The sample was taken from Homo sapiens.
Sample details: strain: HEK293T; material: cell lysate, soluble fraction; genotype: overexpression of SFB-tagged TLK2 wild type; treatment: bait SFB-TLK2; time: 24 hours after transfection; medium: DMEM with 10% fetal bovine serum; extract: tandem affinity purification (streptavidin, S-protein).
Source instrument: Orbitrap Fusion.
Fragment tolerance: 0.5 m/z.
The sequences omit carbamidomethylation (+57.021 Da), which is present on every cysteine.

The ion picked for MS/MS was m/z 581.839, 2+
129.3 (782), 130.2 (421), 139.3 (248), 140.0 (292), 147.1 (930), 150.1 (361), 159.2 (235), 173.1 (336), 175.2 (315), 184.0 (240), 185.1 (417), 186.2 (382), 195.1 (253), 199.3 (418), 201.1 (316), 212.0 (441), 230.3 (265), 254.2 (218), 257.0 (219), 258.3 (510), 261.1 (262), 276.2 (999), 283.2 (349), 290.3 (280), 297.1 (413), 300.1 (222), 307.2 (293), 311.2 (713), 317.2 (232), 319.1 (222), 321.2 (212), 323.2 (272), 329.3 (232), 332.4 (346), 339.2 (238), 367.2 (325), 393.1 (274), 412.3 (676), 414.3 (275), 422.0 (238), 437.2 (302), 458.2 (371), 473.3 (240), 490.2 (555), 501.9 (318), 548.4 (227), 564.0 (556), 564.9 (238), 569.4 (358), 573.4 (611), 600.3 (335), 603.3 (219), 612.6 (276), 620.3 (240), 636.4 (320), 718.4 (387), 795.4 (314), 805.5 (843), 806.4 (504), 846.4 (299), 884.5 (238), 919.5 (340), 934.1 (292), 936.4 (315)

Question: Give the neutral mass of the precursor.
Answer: With 1.00728 as the proton mass, (m/z − 1.00728) × 2 = 1161.663 Da.

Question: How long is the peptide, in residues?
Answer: It has 9 residues.

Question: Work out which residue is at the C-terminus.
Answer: K = lysine.

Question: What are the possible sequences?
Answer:
  QIS(ph)RPKLLK | 0.90

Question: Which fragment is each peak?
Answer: 147.1 (y1) | 311.2 (b3-H3PO4) | 805.5 (b7-H3PO4) | 806.4 (b7-H3PO4 isotope)

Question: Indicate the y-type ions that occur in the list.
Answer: y1.

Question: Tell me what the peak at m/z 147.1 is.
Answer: At m/z 147.1 the ion is y1, which denotes the last residue (K), charge 1+.